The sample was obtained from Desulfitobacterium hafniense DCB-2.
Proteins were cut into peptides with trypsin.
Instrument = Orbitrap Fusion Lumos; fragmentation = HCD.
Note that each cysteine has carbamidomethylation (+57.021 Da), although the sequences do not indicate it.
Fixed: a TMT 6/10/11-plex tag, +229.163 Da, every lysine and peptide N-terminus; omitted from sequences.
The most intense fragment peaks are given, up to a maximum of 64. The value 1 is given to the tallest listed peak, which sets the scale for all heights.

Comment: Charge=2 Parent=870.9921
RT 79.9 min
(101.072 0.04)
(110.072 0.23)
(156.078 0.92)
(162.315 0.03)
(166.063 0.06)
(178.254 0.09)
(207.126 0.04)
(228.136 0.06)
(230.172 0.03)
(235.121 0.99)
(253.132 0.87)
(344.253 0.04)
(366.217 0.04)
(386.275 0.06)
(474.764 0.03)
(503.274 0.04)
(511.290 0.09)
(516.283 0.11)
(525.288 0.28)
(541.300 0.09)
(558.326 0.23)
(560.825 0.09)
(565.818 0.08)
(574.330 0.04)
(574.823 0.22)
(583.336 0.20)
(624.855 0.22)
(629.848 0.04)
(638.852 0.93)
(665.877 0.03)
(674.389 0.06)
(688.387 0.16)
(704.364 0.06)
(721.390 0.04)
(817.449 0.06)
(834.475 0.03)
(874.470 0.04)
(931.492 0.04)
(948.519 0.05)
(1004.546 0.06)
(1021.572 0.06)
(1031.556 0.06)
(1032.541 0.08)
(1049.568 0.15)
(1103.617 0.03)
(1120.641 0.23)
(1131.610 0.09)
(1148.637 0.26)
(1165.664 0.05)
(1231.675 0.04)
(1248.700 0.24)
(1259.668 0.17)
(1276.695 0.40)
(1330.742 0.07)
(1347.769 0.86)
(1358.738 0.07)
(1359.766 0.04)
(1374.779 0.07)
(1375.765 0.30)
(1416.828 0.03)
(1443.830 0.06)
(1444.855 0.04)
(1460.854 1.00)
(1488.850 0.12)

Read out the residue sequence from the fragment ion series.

At charge 2+, a precursor m/z of 870.9921 gives a neutral mass of 1739.970 Da.

y ions, from the C-terminus, starting at water plus a proton (19.018):
y1 156.078: +137.060 = H
y2 253.132: +97.054 = P
y3 366.217: +113.085 = L/I
The last y ion falls 1374.76 short of MH+, which corresponds to a gap of unknown composition

Beginning at a proton (1.007), read the b ions from the N-terminus:
b1 386.275: +385.268 = R with the terminal +229.16
b3 558.326: +172.051 = a gap consistent with D + G
b4 721.390: +163.064 = Y
b5 834.475: +113.085 = L/I
b ion 948.519: +114.044 = a mass that would fit N, or G + G
b ion 1049.568: +101.049 = T
b ion 1148.637: +99.069 = V
b ion 1276.695: +128.058 = Q
b ion 1375.765: +99.070 = V
b ion 1488.850: +113.085 = L/I
What is left from the last b ion to MH+ less water: 234.12 = a gap consistent with A + Y, or F + S, or H + P

Putting the steps together: R[172.051 Da]YL[114.044 Da]TVQVLPH. This is not a full sequence. L stands for leucine or isoleucine, which have the same mass.

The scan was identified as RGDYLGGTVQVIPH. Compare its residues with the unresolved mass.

172.051 = GD (calculated 172.048)
114.044 = GG (calculated 114.043)
Its calculated mass is 1739.952 Da, and the precursor gives 1739.970.

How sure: secure, 99%
Identified fragments:
| m/z | ion |
|---|---|
| 101.072 | immonium Q |
| 110.072 | immonium H |
| 156.078 | y1 |
| 228.136 | internal VQ |
| 230.172 | whole tag |
| 235.121 | y2-H2O |
| 253.132 | y2 |
| 366.217 | y3 |
| 386.275 | b1 |
| 474.764 | b7++ |
| 516.283 | b8-H2O++ |
| 525.288 | b8++ |
| 541.300 | b3-NH3 |
| 558.326 | b3 |
| 565.818 | b9-H2O++ |
| 574.823 | b9++ |
| 629.848 | b10-H2O++ |
| 638.852 | b10++ |
| 688.387 | b11++ |
| 704.364 | b4-NH3 |
| 721.390 | b4 |
| 817.449 | b5-NH3 |
| 834.475 | b5 |
| 874.470 | b6-NH3 |
| 931.492 | b7-NH3 |
| 948.519 | b7 |
| 1021.572 | a8 |
| 1031.556 | b8-H2O |
| 1032.541 | b8-NH3 |
| 1049.568 | b8 |
| 1120.641 | a9 |
| 1131.610 | b9-NH3 |
| 1148.637 | b9 |
| 1248.700 | a10 |
| 1259.668 | b10-NH3 |
| 1276.695 | b10 |
| 1347.769 | a11 |
| 1358.738 | b11-NH3 |
| 1375.765 | b11 |
| 1460.854 | a12 |
| 1488.850 | b12 |